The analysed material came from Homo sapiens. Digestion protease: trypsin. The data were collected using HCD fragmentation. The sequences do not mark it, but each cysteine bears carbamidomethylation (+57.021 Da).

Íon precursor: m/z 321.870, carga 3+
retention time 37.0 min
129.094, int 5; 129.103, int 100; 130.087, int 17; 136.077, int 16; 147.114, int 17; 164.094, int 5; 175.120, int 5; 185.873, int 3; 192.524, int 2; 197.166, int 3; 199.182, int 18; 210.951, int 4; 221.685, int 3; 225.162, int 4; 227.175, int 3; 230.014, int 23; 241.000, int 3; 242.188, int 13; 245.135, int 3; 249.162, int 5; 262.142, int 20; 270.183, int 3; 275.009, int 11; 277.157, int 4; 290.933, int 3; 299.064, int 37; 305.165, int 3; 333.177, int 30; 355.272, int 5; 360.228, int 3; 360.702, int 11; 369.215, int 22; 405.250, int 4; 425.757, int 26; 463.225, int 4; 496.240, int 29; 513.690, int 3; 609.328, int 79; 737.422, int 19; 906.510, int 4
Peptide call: LLKLYADK (0.99)
Calculated monoisotopic mass: 962.5801 Da | Share of listed intensity explained: 77% | Bond coverage: 7 of 7 | Protein match: Dedicator of cytokinesis protein 10 (DOCK10, Q96BY6) | Position in protein: 1913-1920 | Residues the ladder does not order: none
Annotation: 147.11 [y1]; 262.14 [y2]; 333.18 [y3]; 496.24 [y4]; 609.33 [y5]; 305.17 [y5 2+]; 737.42 [y6]; 369.22 [y6 2+]; 425.76 [y7 2+]; 227.18 [b2]; 355.27 [b3]; 129.10 [y1-H2O]; 130.09 [y1-NH3]; 360.70 [y6-NH3 2+]; 199.18 [a2]; 242.19 [internal-LK]; 249.16 [internal-LY-CO]; 277.16 [internal-LY]; 405.25 [internal-KLY]; 136.08 [Y immonium]